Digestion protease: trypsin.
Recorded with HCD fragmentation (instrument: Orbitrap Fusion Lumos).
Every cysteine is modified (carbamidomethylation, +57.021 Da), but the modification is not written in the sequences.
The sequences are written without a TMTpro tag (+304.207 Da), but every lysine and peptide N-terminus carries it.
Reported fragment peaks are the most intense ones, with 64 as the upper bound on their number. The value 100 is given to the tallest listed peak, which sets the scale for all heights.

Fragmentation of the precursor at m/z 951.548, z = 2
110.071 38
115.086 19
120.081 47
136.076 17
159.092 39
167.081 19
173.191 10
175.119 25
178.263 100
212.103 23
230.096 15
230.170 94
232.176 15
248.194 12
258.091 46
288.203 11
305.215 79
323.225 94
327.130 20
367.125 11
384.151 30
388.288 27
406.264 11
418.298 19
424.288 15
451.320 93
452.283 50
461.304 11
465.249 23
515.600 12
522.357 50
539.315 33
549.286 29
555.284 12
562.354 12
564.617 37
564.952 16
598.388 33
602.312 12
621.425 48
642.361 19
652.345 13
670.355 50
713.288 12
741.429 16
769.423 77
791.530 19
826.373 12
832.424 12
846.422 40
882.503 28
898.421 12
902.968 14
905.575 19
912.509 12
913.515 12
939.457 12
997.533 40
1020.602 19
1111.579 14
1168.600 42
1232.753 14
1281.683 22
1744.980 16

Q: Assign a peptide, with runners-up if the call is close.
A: FSMVIDNGIVKA
Assignment confidence: very likely, 90%
Not ruled out: none

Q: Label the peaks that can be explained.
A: 120.08 [imm F]; 305.22 [tag ion]; 424.29 [a1]; 452.28 [b1]; 522.36 [y2]; 539.32 [b2]; 621.43 [y3]; 642.36 [a3]; 652.35 [b3-H2O]; 670.36 [b3]; 741.43 [a4]; 769.42 [b4]; 791.53 [y5]; 882.50 [b5]; 905.58 [y6]; 997.53 [b6]; 1020.60 [y7]; 1111.58 [b7]; 1168.60 [b8]; 1232.75 [y9]; 1281.68 [b9]

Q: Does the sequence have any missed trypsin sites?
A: 1, on the C-terminal side of K11.